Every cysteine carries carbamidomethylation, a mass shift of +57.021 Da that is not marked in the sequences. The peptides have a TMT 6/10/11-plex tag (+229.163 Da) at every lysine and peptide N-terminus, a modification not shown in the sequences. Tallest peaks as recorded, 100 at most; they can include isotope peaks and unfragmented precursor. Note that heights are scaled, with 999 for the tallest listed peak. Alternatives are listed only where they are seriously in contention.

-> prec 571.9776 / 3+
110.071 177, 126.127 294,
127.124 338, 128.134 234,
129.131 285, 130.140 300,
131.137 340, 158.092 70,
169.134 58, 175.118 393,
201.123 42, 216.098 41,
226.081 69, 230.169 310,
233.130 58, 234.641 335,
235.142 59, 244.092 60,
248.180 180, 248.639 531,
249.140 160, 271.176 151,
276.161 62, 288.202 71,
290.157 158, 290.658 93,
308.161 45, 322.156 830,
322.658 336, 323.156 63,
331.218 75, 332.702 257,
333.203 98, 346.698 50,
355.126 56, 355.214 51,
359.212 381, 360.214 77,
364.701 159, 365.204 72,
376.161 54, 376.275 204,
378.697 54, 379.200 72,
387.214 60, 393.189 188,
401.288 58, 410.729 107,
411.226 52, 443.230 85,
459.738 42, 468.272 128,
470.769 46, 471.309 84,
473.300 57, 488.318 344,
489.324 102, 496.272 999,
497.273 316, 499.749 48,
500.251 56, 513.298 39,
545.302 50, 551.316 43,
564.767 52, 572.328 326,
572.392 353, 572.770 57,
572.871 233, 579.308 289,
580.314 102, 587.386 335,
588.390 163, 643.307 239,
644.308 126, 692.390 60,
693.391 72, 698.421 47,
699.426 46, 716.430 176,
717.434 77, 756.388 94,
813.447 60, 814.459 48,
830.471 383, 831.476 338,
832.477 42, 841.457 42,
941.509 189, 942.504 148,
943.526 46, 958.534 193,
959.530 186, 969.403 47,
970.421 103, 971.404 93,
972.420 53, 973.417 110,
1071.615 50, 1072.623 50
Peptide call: EHM[Oxidation]IQNEVSILR - 99%
Modified residues: oxidation on M3
Calculated mass: 1712.9082 Da
Explained intensity: 71%
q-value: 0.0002
Neutral mass: 1712.911 Da
Residues the ladder does not order: none
Peak identities:
| m/z | ion |
|---|---|
| 110.071 | H immonium |
| 126.127 | reporter ion |
| 127.124 | reporter ion |
| 128.134 | reporter ion |
| 129.131 | reporter ion |
| 130.140 | reporter ion |
| 131.137 | reporter ion |
| 158.092 | y1-NH3+ |
| 175.118 | y1+ |
| 201.123 | int(SI) |
| 216.098 | int(NE-CO) |
| 226.081 | int(NE-H2O) |
| 230.169 | cleaved tag |
| 244.092 | int(NE) |
| 248.639 | b2++ |
| 249.140 | b2++ isotope |
| 271.176 | y2-NH3+ |
| 288.202 | y2+ |
| 322.156 | b3++ |
| 322.658 | b3++ isotope |
| 323.156 | b3++ 2nd isotope |
| 331.218 | a1+ |
| 359.212 | b1+ |
| 360.214 | b1+ isotope |
| 378.697 | b4++ |
| 401.288 | y3+ |
| 468.272 | a2+ |
| 470.769 | y8-H2O++ |
| 488.318 | y4+ |
| 489.324 | y4+ isotope |
| 496.272 | b2+ |
| 497.273 | b2+ isotope |
| 499.749 | b6++ |
| 500.251 | b6++ isotope |
| 579.308 | b3-CH4SO+ |
| 580.314 | b3-CH4SO+ isotope |
| 587.386 | y5+ |
| 588.390 | y5+ isotope |
| 643.307 | b3+ |
| 644.308 | b3+ isotope |
| 692.390 | b4-CH4SO+ |
| 698.421 | y6-H2O+ |
| 716.430 | y6+ |
| 717.434 | y6+ isotope |
| 756.388 | b4+ |
| 813.447 | y7-NH3+ |
| 830.471 | y7+ |
| 831.476 | y7+ isotope |
| 832.477 | y7+ 2nd isotope |
| 941.509 | y8-NH3+ |
| 942.504 | y8-NH3+ isotope |
| 958.534 | y8+ |
| 959.530 | y8+ isotope |
| 1071.615 | y9+ |
| 1072.623 | y9+ isotope |

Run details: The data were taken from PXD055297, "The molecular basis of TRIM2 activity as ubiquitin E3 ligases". The study covers Homo sapiens and Mus musculus. Experimental condition: method: TMT isobaric labelling, high pH reversed-phase fractionation, nanoLC-MS/MS DDA; fraction: fraction 7. Digestion enzyme: trypsin. The method of fragmentation was HCD.